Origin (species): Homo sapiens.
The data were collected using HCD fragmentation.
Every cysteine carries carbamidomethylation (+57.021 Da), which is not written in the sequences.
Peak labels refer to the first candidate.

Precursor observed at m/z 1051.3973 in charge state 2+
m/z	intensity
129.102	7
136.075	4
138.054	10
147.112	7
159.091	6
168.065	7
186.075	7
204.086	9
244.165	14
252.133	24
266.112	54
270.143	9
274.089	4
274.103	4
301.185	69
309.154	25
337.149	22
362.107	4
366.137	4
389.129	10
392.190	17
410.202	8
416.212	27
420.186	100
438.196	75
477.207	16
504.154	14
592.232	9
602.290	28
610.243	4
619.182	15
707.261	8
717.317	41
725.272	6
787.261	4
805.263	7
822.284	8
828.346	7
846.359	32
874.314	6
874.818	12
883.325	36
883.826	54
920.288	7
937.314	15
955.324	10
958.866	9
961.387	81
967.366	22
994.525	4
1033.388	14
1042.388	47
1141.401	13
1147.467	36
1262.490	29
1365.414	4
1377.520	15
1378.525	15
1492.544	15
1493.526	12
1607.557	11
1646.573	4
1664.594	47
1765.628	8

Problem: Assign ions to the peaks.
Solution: {"147.112": "y1", "244.165": "y2", "301.185": "y3", "416.212": "y4", "602.290": "y5", "717.317": "y6", "846.359": "y7", "961.387": "y8", "1147.467": "y9", "1262.490": "y10", "1377.520": "y11", "1492.544": "y12", "1607.557": "y13", "1664.594": "y14", "1765.628": "y15", "883.325": "y15²⁺", "967.366": "y17²⁺", "266.112": "b3", "337.149": "b4", "438.196": "b5", "610.243": "b7", "725.272": "b8", "955.324": "b10", "1141.401": "b11", "129.102": "y1-H2O", "828.346": "y7-H2O", "1646.573": "y14-H2O", "874.314": "y15-H2O²⁺", "420.186": "b5-H2O", "477.207": "b6-H2O", "592.232": "b7-H2O", "707.261": "b8-H2O", "822.284": "b9-H2O", "937.314": "b10-H2O", "309.154": "a4", "410.202": "a5", "1042.388": "precursor-H2O²⁺", "252.133": "int PAT-H2O", "270.143": "int PAT", "274.103": "int TGD", "389.129": "int TGDD", "159.091": "imm W", "874.818": "y15-H2O²⁺ M+1", "883.826": "y15²⁺ M+1", "1378.525": "y11 M+1"}

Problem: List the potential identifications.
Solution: [Gln->pyro-Glu]-QGPATGDDDDWDEDWDGPK
Probability correct: 0.99
Competing matches: none in contention

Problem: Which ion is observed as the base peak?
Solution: The m/z 420.186 peak is b5-H2O, meaning the first 5 residues (QGPAT), charge 1+ after loss of water.

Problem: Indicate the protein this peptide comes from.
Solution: Sorting nexin-9 (SNX9, Q9Y5X1), residues 155 to 173.

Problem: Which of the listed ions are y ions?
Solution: y1, y2, y3, y4, y5, y6, y7, y8, y9, y10, y11, y12, y13, y14, y15 and y17.

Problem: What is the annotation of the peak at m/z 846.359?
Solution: The signal at m/z 846.359 corresponds to y7, namely the last 7 residues (EDWDGPK), charge 1+.